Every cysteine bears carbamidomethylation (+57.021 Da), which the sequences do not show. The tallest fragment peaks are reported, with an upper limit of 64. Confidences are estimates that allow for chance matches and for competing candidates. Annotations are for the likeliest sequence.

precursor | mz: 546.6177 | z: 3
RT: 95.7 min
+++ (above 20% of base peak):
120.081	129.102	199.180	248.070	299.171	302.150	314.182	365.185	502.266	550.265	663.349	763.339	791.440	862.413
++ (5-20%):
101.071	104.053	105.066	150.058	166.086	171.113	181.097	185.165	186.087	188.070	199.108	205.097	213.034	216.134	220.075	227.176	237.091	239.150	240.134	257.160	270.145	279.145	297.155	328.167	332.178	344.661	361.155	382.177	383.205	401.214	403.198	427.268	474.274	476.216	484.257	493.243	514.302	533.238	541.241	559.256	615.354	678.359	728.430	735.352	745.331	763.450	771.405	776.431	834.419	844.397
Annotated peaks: y1 at 150.058; y2 at 237.091; y3 at 365.185; y4 at 493.243; y5 at 550.265; y6 at 663.349; y6^2 at 332.178; y7 at 776.431; b2 at 248.070; b3 at 361.155; b5 at 559.256; b7 at 763.339; b8 at 862.413; y4-NH3 at 476.216; y5-NH3 at 533.238; b5-H2O at 541.241; b7-H2O at 745.331; b8-H2O at 844.397; a2 at 220.075; a7 at 735.352; a8 at 834.419; int(IG) at 171.113; int(PT-H2O) at 181.097; int(GQ) at 186.087; int(PT) at 199.108; int(II-CO) at 199.180; int(FG) at 205.097; int(KS) at 216.134; int(II) at 227.176; int(QK) at 257.160; int(IGQ) at 299.171; int(GQK) at 314.182; int(GQKS) at 401.214; int(PTFG) at 403.198; int(IGQK) at 427.268; int(PTFGV) at 502.266; int(PTFGVI) at 615.354; imm. Q at 101.071; imm. M at 104.053; imm. F at 120.081
Best match: SCLPTFGVIIGQKSM (prob. 0.99)
Elemental formula: C72H120N18O21S2
Theoretical neutral mass: 1636.8317 Da
Bonds covered: 11 of 14
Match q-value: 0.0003
Source protein: Peroxisomal multifunctional enzyme type 2 (HSD17B4, P51659)
Position in protein: 372-386
Protein's organism: Homo sapiens
Observed mass: 1636.831 Da

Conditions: The sample originates from Homo sapiens. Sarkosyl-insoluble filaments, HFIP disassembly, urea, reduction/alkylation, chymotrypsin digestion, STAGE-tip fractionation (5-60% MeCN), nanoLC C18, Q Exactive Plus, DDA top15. Sample details: material: prefrontal cortex, sarkosyl-insoluble filament extract; clinical group: FTLD-TDP type C; extract: sarkosyl-insoluble, chymotrypsin digest; fraction: 3. Protease: chymotrypsin. The fragmentation method was HCD, and the measurements were made on Q Exactive Plus.